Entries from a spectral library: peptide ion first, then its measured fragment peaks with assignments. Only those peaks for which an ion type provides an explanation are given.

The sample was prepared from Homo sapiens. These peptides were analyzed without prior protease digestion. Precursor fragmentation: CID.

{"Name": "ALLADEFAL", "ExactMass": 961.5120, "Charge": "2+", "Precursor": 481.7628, "ions": [[185.130,27,"b2+"],[203.139,44,"y2+"],[350.208,147,"y3+"],[369.250,125,"b4+"],[461.240,50,"y4-H2O+"],[594.277,201,"y5+"],[613.318,245,"b6+"],[760.388,196,"b7+"],[831.424,1000,"b8+"]]}
Match confidence: firm, 99%

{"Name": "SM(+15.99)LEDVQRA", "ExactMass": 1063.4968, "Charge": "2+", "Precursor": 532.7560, "ions": [[171.077,18,"b2-CH4SO+"],[235.074,294,"b2+"],[246.156,161,"y2+"],[284.160,20,"b3-CH4SO+"],[348.159,183,"b3+"],[374.214,378,"y3+"],[449.207,20,"a4+"],[473.283,167,"y4+"],[477.201,197,"b4+"],[479.228,81,"b8-H2O++"],[479.720,58,"b8-NH3++"],[488.231,592,"b8++"],[500.755,167,"parent-CH4SO++"],[574.215,28,"b5-H2O+"],[588.310,389,"y5+"],[592.228,130,"b5+"],[673.288,62,"b6-H2O+"],[691.298,196,"b6+"],[717.352,512,"y6+"],[819.357,126,"b7+"],[830.437,1000,"y7+"]]}
Match confidence: firm, 99%

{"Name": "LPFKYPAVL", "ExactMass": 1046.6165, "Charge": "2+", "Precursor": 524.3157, "ions": [[183.149,66,"a2+"],[211.144,80,"b2+"],[213.160,36,"y2-H2O+"],[231.171,105,"y2+"],[268.166,27,"int PAV"],[358.212,37,"b3+"],[399.261,54,"y4+"],[439.237,75,"int FKY"],[458.769,1000,"b8++"],[467.772,794,"y8++"],[649.369,70,"b5+"],[690.416,81,"y6+"],[817.461,210,"b7+"],[837.487,283,"y7+"],[916.535,311,"b8+"],[934.538,70,"y8+"]]}
Match confidence: firm, 99%

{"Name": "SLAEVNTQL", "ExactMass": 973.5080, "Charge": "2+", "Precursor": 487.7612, "ions": [[173.129,98,"a2+"],[201.124,121,"b2+"],[242.150,74,"y2-H2O+"],[243.134,338,"y2-NH3+"],[260.160,177,"y2+"],[272.160,45,"b3+"],[344.157,145,"int NTQ"],[344.179,24,"y3-NH3+"],[361.208,255,"y3+"],[383.193,126,"b4-H2O+"],[401.203,349,"b4+"],[457.240,320,"y4-H2O+"],[458.220,118,"y4-NH3+"],[500.272,1000,"b5+"],[557.292,51,"y5-NH3+"],[574.320,337,"y5+"],[614.315,259,"b6+"],[703.360,50,"y6+"],[715.361,50,"b7+"],[774.399,130,"y7+"],[825.409,54,"b8-H2O+"],[826.398,80,"b8-NH3+"],[843.420,305,"b8+"]]}
Match confidence: firm, 99%